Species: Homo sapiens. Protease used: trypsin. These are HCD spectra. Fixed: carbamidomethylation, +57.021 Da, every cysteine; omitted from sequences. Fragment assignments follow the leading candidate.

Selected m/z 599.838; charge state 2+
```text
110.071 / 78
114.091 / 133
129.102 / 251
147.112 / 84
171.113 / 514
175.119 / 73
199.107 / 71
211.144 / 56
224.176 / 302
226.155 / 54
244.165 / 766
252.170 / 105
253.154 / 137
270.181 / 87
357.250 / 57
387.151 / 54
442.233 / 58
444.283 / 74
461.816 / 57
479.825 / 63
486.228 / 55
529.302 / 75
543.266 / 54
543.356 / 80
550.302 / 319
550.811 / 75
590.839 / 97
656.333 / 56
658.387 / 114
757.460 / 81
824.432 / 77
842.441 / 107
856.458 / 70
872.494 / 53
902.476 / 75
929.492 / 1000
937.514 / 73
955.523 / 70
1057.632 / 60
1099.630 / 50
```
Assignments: y1 = 147.112; y2 = 244.165; y3 = 357.250; y4 = 444.283; y5 = 543.356; y6 = 658.387; y7 = 757.460; y8 = 872.494; y9 = 929.492; y10^2 = 529.302; b2 = 270.181; b4 = 442.233; b6 = 656.333; b8 = 842.441; b9 = 955.523; y1-H2O = 129.102; y2-H2O = 226.155; b2-H2O = 252.170; b2-NH3 = 253.154; b8-H2O = 824.432; b9-H2O = 937.514; a1 = 114.091; precursor-H2O^2 = 590.839; internal-LP = 211.144; internal-GDVD = 387.151
Proposed peptide: [Acetyl]-VKGDVDVSLPK - 99%
Calculated monoisotopic mass: 1197.6605 Da
Share of listed intensity explained: 66%
Protein: Neuroblast differentiation-associated protein AHNAK (AHNAK, Q09666)
Observed mass: 1197.661 Da
Residues the ladder does not order: none